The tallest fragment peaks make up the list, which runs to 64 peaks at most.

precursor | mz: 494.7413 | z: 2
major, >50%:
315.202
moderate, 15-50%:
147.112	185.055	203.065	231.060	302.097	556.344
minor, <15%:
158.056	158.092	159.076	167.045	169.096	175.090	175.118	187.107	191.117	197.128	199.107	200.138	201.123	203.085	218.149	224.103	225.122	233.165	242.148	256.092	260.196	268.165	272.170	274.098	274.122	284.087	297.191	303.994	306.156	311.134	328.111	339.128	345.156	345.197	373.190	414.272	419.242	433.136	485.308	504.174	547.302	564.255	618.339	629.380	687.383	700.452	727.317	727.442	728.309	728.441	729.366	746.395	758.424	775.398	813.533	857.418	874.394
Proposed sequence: DDAMAAVPAK, probability 0.99
PTMs: none
Molecular formula: C41H69N11O15S
Theoretical neutral mass: 987.4695 Da
Error: -1.5 ppm
Assigned peaks: 315.202: y(3)+; 231.060: b(2)+; 302.097: b(3)+; 556.344: y(6)+; 147.112: y(1)+; 203.065: a(2)+; 687.383: y(7)+; 218.149: y(2)+; 169.096: internal-PA; 414.272: y(4)+; 274.122: internal-AMA; 485.308: y(5)+; 203.085: internal-AM; 297.191: y(3)-H2O+; 175.090: internal-AM-CO; 758.424: y(8)+; 242.148: internal-AAV; 284.087: b(3)-H2O+; 200.138: y(2)-H2O+; 197.128: internal-VP; 345.156: internal-AMAA; 201.123: y(2)-NH3+; 504.174: b(5)+; 433.136: b(4)+; 373.190: internal-MAAV; 268.165: internal-AVP

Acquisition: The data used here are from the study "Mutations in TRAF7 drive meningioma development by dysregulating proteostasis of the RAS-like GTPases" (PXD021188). Sample: Homo sapiens. Sample details: material: primary meningeal cells; extract: tryptic digest, total proteome. The peptides result from digestion with trypsin. The experiment used Q Exactive HF as its mass spectrometer.